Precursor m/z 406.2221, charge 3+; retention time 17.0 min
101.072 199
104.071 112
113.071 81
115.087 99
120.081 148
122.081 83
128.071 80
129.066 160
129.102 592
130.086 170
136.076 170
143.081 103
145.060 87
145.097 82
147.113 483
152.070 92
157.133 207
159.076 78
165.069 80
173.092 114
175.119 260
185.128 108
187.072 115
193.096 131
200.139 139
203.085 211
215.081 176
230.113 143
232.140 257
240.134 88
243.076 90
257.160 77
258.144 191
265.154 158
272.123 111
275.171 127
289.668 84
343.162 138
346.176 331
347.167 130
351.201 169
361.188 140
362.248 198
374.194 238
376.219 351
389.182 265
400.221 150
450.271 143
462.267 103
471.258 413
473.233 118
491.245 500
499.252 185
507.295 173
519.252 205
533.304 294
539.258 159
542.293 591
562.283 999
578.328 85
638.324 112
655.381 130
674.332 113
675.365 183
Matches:
* AKEAAALADTQK (firm)
Mods: none | Formula: C51H89N15O19 | Theoretical neutral mass: 1215.6459 Da | Explained intensity: 46% | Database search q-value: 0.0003 | Neutral mass: 1215.644 Da | Residues whose order the peaks leave open: A1-K2, E3-A4
Peak assignments:
| m/z | ion |
|---|---|
| 101.072 | imm Q |
| 129.102 | y_1-H2O |
| 130.086 | y_1-NH3 |
| 147.113 | y_1 |
| 200.139 | b_2 |
| 257.160 | y_2-H2O |
| 258.144 | y_2-NH3 |
| 272.123 | int(EAA) |
| 275.171 | y_2 |
| 343.162 | int(EAAA) |
| 376.219 | y_3 |
| 400.221 | b_4 |
| 471.258 | b_5 |
| 473.233 | y_4-H2O |
| 491.245 | y_4 |
| 542.293 | b_6 |
| 562.283 | y_5 |
| 655.381 | b_7 |
| 675.365 | y_6 |

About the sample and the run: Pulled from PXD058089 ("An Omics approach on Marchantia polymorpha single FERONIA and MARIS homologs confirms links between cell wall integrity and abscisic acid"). The sample was taken from Marchantia polymorpha. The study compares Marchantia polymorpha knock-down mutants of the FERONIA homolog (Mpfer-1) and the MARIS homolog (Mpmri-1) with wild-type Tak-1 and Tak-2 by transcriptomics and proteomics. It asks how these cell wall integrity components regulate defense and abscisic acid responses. Conditions of this sample: run type: fraction series; material: thallus with rhizoids; pooled conditions: Tak-1, Tak-2, Mpfer-1, Mpmri-1; extract: strong cation exchange fractionation; fraction: SCX fraction 6. Enzymatic digestion was performed using trypsin. MS instrument: Q Exactive Plus | fragmentation: HCD.